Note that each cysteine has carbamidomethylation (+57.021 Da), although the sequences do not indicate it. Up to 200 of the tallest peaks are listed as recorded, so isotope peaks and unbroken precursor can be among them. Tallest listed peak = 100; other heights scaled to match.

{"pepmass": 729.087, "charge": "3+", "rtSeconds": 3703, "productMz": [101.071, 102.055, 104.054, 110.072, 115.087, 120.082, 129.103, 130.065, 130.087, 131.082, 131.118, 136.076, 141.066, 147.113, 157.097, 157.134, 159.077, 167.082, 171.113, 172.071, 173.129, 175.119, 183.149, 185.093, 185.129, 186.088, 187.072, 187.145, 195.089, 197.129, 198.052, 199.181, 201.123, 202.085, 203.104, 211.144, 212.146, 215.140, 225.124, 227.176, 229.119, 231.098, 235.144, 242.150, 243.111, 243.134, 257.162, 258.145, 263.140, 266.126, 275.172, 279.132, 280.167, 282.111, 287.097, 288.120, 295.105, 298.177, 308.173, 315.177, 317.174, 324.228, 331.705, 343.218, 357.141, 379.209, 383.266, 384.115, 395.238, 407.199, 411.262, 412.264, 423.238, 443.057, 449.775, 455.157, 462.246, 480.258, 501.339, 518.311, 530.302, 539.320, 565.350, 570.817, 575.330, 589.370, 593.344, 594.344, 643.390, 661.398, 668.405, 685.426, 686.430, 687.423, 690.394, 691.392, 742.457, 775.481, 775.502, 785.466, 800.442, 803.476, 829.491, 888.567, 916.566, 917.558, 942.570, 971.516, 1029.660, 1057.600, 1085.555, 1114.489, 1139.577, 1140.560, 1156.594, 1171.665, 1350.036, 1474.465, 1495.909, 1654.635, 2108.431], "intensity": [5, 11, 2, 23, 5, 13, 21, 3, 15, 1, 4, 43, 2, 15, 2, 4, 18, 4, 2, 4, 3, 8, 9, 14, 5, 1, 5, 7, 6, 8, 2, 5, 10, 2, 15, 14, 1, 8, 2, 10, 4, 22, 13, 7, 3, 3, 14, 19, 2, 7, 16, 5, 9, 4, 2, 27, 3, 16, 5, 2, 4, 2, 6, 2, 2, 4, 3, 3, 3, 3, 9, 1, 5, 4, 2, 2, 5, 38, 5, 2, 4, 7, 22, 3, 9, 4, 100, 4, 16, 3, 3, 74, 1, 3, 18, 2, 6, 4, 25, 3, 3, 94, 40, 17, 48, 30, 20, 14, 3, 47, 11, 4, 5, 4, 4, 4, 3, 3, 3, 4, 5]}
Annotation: y1 (147.113), y2 (275.172), y4 (501.339), y6 (685.426), y6++ (343.218), y7 (800.442), y9 (971.516), y10 (1085.555), y11 (1156.594), b2 (215.140), b4 (423.238), b5 (480.258), b6 (593.344), b7 (690.394), b8 (803.476), b9 (916.566), b10 (1029.660), y1-H2O (129.103), y1-NH3 (130.087), y2-H2O (257.162), y2-NH3 (258.145), y6-NH3 (668.405), y11-NH3 (1139.577), b2-H2O (197.129), b5-H2O (462.246), b6-H2O (575.330), b8-H2O (785.466), b9-H2O++ (449.775), a2 (187.145), a4 (395.238), a6 (565.350), a8 (775.481), a9 (888.567), PS-CO internal (157.097), LA-CO internal (157.134), PS-H2O internal (167.082), GI internal (171.113), NG internal (172.071), SL-CO internal (173.129), IP-CO internal (183.149), PS internal (185.093), LA internal (185.129), AN internal (186.088), HG internal (195.089), LL-CO internal (199.181), SL internal (201.123), IP internal (211.144), LL internal (227.176), LQ internal (242.150), ANG internal (243.111), AHG internal (266.126), PSL-H2O internal (280.167), GND internal (287.097), PSL internal (298.177), HGI internal (308.173), IPL internal (324.228), LAHG internal (379.209), PSLL internal (411.262), PSLLQ internal (539.320), Imm-Q (101.071), Imm-H (110.072), IP internal M+1 (212.146), PSLL internal M+1 (412.264), b6 M+1 (594.344), y6 M+1 (686.430), b7 M+1 (691.392)
Likeliest peptide: TLAHGIPLLLANGNDPSLLQK (confident)
Backbone bonds with an ion: 15 of 20 | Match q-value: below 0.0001 | Measured neutral mass: 2184.239 Da | Order not shown by the fragments: T1-L2, A3-H4, G13-N14, P16-S17
Another precursor seems to contribute: TGEIDLSVIQNIR [z=2] - b2 (159.077), y1 (175.119), b3 (288.120), y4 (530.302), y5 (643.390), y6 (742.457), y7 (829.491), y8 (942.570), y9 (1057.600)

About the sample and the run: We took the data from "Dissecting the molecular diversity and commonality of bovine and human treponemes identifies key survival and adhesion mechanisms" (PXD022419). Conditions of this sample: material: cell pellet. Digest: trypsin. Instrument used: Q Exactive.